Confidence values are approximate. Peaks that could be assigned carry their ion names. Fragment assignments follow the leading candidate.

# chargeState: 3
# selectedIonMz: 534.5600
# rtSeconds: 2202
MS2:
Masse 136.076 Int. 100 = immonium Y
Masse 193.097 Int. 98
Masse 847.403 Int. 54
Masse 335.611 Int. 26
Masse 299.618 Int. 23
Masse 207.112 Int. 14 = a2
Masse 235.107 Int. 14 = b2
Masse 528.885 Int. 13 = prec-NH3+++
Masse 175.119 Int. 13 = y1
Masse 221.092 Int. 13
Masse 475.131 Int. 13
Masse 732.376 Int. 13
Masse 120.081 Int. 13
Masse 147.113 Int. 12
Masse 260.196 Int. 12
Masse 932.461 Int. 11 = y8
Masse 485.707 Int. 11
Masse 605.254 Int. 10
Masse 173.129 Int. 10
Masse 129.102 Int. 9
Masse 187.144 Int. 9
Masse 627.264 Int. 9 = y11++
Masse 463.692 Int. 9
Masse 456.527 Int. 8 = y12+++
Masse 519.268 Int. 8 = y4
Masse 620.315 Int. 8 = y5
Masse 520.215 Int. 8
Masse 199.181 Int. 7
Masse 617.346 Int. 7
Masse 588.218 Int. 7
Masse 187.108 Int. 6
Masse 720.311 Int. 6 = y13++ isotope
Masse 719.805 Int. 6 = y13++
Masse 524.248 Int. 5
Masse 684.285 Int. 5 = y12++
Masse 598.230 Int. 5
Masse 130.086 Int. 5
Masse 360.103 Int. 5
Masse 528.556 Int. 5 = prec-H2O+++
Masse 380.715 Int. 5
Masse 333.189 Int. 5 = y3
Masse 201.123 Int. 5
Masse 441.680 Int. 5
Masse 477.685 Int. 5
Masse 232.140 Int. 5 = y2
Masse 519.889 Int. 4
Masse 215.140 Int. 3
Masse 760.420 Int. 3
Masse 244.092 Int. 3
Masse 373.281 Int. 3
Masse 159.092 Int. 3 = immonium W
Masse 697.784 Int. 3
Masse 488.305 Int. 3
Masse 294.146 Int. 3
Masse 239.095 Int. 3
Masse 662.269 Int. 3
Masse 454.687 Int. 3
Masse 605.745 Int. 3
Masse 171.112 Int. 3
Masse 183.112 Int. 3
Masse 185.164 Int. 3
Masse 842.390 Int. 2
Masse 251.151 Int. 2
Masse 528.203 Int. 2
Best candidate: YANPADPSQTWTGR with a calcium ion in place of two protons (+37.947 Da); the site is not settled [0.90]
Protein match: Histone family protein nucleoid-structuring protein H-NS (Pden_2782, A1B5S2); Observed mass: 1600.658 Da

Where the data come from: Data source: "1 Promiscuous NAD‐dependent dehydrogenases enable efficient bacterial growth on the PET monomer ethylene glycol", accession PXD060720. Sample origin: Paracoccus denitrificans SD1. Conditions of this sample: material: cells. The peptides come from proteins digested with trypsin. The mass spectrometer used was Orbitrap Exploris 480, with HCD as the fragmentation method.